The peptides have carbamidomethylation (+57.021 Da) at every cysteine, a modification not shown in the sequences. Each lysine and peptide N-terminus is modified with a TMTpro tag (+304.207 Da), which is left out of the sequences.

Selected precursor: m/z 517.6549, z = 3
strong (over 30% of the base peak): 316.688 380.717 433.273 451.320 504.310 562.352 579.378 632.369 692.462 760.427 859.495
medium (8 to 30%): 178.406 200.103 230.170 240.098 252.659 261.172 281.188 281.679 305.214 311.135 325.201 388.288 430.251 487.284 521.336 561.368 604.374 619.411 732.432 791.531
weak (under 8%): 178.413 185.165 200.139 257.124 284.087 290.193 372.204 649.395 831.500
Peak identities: 451.320 -> y1 +K | 579.378 -> y2 +Q | 290.193 -> y2²⁺ | 692.462 -> y3 +I | 791.531 -> y4 +V | 433.273 -> b1 +Q | 504.310 -> b2 +A | 632.369 -> b3 +Q | 760.427 -> b4 +Q | 859.495 -> b5 +V | 561.368 -> y2-H2O | 562.352 -> y2-NH3 | 281.679 -> y2-NH3²⁺ | 487.284 -> b2-NH3 | 604.374 -> a3 | 732.432 -> a4 | 831.500 -> a5 | 200.103 -> int. AQ | 257.124 -> int. QQ | 305.214 -> cleaved tag
Suggested sequence: QAQQVIQK
Assignment confidence: 99%
Modified residues: only the fixed ones
Elemental formula: C56[13C]14H121N15[15N]4O19
Mass error: -0.5 ppm
Share of listed intensity explained: 74%
From protein: Regulatory-associated protein of mTOR (RPTOR, Q8N122)
Residues: 1001-1008
Taxon: Homo sapiens
Observed mass: 1549.943 Da
Order taken from the database: none

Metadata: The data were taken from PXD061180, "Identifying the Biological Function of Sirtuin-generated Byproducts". Biological source: Homo sapiens. Conditions of this sample: strain: HCT116; material: cell lysate; extract: soluble fraction after 48-58 °C heat gradient; multiplexed treatments: water control, O-acetyl-ADP-ribose, ADP-ribose, nicotinamide, NAD, AMP (1 mM each). The proteins underwent trypsin digestion. The instrument was Orbitrap Fusion Lumos, and the fragmentation method was HCD.